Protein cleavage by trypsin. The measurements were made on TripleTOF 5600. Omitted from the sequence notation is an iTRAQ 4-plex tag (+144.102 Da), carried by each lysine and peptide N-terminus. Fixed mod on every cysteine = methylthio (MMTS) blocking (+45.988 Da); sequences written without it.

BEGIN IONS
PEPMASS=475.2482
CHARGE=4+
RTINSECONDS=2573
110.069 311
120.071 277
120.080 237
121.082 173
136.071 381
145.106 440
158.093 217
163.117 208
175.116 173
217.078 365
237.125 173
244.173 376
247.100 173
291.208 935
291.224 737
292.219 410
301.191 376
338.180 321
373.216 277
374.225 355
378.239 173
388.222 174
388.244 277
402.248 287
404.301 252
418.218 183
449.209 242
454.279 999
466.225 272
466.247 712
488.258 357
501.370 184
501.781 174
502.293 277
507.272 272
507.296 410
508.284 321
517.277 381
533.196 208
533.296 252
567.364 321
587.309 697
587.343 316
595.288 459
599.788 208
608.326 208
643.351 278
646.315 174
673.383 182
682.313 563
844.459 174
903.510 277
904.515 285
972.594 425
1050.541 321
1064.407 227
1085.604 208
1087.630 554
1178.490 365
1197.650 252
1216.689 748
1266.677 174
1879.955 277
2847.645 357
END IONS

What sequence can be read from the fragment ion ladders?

Charge 4+ and m/z 475.2482 put the neutral mass of the precursor at 1896.964 Da.

y series, reading in from the C-terminus, initial value water plus a proton (19.018):
y1 175.116: +156.098 = R
y2 338.180: +163.064 = Y
y3 466.247: +128.067 = Q
y4 595.288: +129.041 = E
y5 682.313: +87.025 = S
Gap from the last y ion to MH+: 1215.66 = a gap that this step does not resolve

From the N-terminus, the b series, with one proton (1.007) as its origin:
b1 244.173: +243.166 = V with the terminal +144.10
b? 587.309: +343.136 = a gap that this step does not resolve
b? 972.594: +385.285 = a gap that could be K(+144.10) + L/I
b? 1087.630: +115.036 = D
b? 1216.689: +129.059 = E

What the steps support is V[gap 343.136][gap 385.285]DESEQYR; they leave the rest open.

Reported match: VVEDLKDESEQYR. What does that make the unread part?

343.136 = VED (calculated 343.138)
385.285 = LK(+144.10) (calculated 385.281)
Whole peptide: calculated 1896.967 Da, measured 1896.964.

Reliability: almost certain
Fragment assignments:
m/z 175.116: y1
m/z 338.180: y2
m/z 466.247: y3
m/z 595.288: y4
m/z 682.313: y5
m/z 599.788: y8^2
m/z 244.173: b1
m/z 587.309: b4
m/z 972.594: b6
m/z 1087.630: b7
m/z 1216.689: b8
m/z 158.093: y1-NH3
m/z 449.209: y3-NH3
m/z 454.279: b3-H2O
m/z 643.351: b9-H2O^2